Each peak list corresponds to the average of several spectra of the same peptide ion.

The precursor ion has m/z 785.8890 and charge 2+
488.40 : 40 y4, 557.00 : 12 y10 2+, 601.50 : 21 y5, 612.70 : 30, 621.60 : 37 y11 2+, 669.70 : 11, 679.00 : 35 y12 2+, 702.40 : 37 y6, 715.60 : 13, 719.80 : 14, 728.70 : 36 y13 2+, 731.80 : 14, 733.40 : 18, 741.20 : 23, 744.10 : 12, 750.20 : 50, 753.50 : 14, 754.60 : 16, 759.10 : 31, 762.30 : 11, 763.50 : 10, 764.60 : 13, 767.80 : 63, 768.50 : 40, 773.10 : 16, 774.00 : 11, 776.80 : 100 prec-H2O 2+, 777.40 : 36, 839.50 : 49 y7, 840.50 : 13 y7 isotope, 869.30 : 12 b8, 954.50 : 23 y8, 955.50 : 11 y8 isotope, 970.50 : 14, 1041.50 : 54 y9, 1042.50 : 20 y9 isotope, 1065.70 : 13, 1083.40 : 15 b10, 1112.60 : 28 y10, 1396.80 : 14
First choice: DVDEASDHTISLIR
Confidence: 99%
Molecular formula: C65H107N19O26 | Monoisotopic mass: 1569.7635 Da | Explained intensity: 53% | From protein: Uncharacterized ABC transporter ATP-binding protein C29A3.09c (SPBC29A3.09c, O59672) | Species: Schizosaccharomyces pombe | Order not fixed by the main ion series: S11-R14

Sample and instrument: The sample analysed here came from Schizosaccharomyces pombe. Fragmentation was done with CID. MS2 resolution: low (0.5 m/z tolerance).